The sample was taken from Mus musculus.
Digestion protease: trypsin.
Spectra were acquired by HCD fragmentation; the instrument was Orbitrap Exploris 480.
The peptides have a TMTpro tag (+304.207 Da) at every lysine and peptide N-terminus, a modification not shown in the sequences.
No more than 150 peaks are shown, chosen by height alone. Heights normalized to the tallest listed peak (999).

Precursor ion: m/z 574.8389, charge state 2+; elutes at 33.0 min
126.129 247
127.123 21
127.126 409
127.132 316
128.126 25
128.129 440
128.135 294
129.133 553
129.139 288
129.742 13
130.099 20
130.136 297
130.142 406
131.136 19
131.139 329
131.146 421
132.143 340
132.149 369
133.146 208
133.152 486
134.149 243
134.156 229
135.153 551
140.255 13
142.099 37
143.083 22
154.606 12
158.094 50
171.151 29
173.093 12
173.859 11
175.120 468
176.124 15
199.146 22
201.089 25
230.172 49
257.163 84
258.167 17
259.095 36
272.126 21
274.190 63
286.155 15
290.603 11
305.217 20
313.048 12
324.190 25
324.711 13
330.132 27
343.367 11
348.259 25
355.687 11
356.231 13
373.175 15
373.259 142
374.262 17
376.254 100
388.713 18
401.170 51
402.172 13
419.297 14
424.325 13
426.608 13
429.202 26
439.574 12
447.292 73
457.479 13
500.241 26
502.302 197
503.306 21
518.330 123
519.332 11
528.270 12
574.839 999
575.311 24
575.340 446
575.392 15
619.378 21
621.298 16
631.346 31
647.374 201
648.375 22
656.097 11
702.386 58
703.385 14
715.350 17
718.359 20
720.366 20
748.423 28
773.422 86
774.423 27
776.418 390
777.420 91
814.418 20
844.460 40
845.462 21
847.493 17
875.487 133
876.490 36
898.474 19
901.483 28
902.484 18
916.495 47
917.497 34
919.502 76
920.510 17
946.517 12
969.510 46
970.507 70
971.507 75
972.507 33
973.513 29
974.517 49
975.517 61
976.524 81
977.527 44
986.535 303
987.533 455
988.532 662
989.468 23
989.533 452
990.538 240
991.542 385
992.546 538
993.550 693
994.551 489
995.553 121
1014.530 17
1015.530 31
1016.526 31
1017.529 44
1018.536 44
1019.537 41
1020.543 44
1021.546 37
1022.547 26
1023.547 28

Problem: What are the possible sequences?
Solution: AAAEEVVR
Certainty: secure
Not ruled out: none close

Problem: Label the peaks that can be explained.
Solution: 175.120: y1; 274.190: y2; 373.259: y3; 502.302: y4; 631.346: y5; 702.386: y6; 773.422: y7; 376.254: b1; 447.292: b2; 518.330: b3; 647.374: b4; 776.418: b5; 875.487: b6; 158.094: y1-NH3; 257.163: y2-NH3; 356.231: y3-NH3; 348.259: a1; 419.297: a2; 619.378: a4; 748.423: a5; 847.493: a6; 574.839: prec^2; 272.126: AAE internal; 330.132: AEE internal; 401.170: AAEE internal; 429.202: AEEV internal; 305.217: tag ion; 126.129: reporter; 127.123: reporter; 127.126: reporter; 127.132: reporter; 128.126: reporter; 128.129: reporter; 128.135: reporter; 129.133: reporter; 129.139: reporter; 130.136: reporter; 130.142: reporter; 131.136: reporter; 131.139: reporter; 131.146: reporter; 132.143: reporter; 132.149: reporter; 133.146: reporter; 133.152: reporter; 134.149: reporter; 134.156: reporter; 135.153: reporter; 176.124: y1 13C; 258.167: y2-NH3 13C; 374.262: y3 13C; 402.172: AAEE internal 13C; 503.306: y4 13C; 519.332: b3 13C; 575.340: prec^2 13C; 648.375: b4 13C; 703.385: y6 13C; 774.423: y7 13C; 777.420: b5 13C; 876.490: b6 13C

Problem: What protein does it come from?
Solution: Diacylglycerol kinase (Dgkz, A2AHJ7), residues 20 to 27.

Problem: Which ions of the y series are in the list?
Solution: y1, y2, y3, y4, y5, y6 and y7.

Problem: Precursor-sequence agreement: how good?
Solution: +9.6 ppm, based on a calculated m/z of 574.8334.